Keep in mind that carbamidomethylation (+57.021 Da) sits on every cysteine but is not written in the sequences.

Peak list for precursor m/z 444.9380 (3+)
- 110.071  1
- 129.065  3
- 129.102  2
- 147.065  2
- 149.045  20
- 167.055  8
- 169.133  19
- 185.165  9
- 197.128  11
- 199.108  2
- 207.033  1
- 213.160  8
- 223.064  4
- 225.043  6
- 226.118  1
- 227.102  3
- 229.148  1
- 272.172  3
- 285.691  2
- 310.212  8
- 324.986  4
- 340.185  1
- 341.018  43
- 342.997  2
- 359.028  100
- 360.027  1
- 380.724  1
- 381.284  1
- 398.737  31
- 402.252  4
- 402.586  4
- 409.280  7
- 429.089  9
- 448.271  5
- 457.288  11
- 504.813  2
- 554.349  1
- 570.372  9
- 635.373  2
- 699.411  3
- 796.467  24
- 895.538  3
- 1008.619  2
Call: GAPVIVPELGKPR (confidence 0.99)
Modifications: none
Precursor mass error: -0.3 ppm
Explained intensity: 33%
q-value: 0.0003
Precursor neutral mass: 1331.792 Da
Order taken from the database: G1-A2, G10-K11, P12-R13
Fragment matches: y(7)++ (398.737), y(7) (796.467), y(4) (457.288), y(5) (570.372), internal-PVI (310.212), internal-PVIV (409.280), y(8)++ (448.271), y(11)+++ isotope (402.586), y(11)+++ (402.252), y(6) (699.411), y(2) (272.172), y(8) (895.538), b(2) (129.065), internal-PVIVPE (635.373), y(9)++ (504.813), y(5)++ (285.691), y(9) (1008.619), y(4)++ (229.148), internal-PEL (340.185), y(10)++ (554.349), b(3) (226.118)

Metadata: Digested with trypsin. Fragmentation: HCD.